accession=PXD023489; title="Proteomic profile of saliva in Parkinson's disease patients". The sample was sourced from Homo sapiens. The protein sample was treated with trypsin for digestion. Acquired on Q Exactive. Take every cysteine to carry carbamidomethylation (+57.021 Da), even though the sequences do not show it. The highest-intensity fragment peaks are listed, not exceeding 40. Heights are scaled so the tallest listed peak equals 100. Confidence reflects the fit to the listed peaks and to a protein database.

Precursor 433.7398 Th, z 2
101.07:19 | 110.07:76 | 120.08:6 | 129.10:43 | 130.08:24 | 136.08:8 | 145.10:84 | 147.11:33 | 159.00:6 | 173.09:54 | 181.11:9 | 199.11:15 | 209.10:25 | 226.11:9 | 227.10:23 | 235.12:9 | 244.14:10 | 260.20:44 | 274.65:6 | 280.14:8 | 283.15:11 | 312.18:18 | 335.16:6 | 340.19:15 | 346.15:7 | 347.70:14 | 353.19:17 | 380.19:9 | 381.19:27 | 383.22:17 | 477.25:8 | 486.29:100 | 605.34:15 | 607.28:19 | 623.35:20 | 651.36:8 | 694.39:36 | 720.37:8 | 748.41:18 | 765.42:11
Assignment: TAAHPELK (0.99)
Molecular formula: C38H63N11O12 | Precursor mass error: -0.8 ppm | Cleavages seen: 6 of 7 | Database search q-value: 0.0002
Ions assigned: 147.11 (y1), 260.20 (y2), 486.29 (y4), 623.35 (y5), 312.18 (y5^2), 694.39 (y6), 347.70 (y6^2), 765.42 (y7), 383.22 (y7^2), 173.09 (b2), 381.19 (b4), 607.28 (b6), 720.37 (b7), 605.34 (y5-H2O), 145.10 (a2), 353.19 (a4), 227.10 (internal PE), 235.12 (internal HP), 280.14 (internal AAH), 340.19 (internal PEL), 477.25 (internal HPEL), 110.07 (immonium H)